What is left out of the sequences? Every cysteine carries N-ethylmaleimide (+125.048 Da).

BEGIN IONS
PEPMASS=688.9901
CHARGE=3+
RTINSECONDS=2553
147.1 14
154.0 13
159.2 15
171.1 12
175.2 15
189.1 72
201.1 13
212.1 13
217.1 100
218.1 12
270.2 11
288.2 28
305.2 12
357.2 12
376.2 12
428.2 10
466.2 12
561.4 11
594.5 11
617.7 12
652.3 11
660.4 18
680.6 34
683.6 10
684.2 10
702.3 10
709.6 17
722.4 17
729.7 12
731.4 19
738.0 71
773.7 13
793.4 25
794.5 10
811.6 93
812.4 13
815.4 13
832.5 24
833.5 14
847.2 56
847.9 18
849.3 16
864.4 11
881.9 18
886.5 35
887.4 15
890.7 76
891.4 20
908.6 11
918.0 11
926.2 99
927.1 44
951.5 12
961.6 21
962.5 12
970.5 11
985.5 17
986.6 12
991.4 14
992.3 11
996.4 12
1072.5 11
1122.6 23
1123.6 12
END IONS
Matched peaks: y1 175.2, y5 660.4, y6 731.4, y8 961.6, y10++ 652.3, y11++ 680.6, y13++ 773.7, b8 991.4, b10++ 617.7, b15++ 881.9, y7-NH3 815.4, y15-H2O++ 886.5, y7 or b14++ 832.5, y8 M+1 962.5, b8 M+1 992.3
Putative peptide: KM[+15.9949]EDSVGCLETAEEVKR (0.90)
Chemical formula: C84H141N23O33S2 | Precursor error: -0.9 ppm | Matched intensity: 19% | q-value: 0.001 | Source protein: Myosin-9 (MYH9, P35579) | Residues: 1372-1388 | Species: Homo sapiens | Neutral mass: 2063.948 Da | Order not fixed by the main ion series: K1-D4, S5-V6, E13-V15

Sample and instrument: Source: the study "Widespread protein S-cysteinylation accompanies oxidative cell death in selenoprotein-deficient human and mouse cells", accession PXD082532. Species listed for the study: Homo sapiens and Mus musculus. Experimental condition: extract: in-gel tryptic digest. Proteins were subjected to digestion with trypsin. MS instrument: Orbitrap Fusion Lumos | fragmentation: HCD. Fragments were measured at unit resolution, so match them within 0.5 m/z.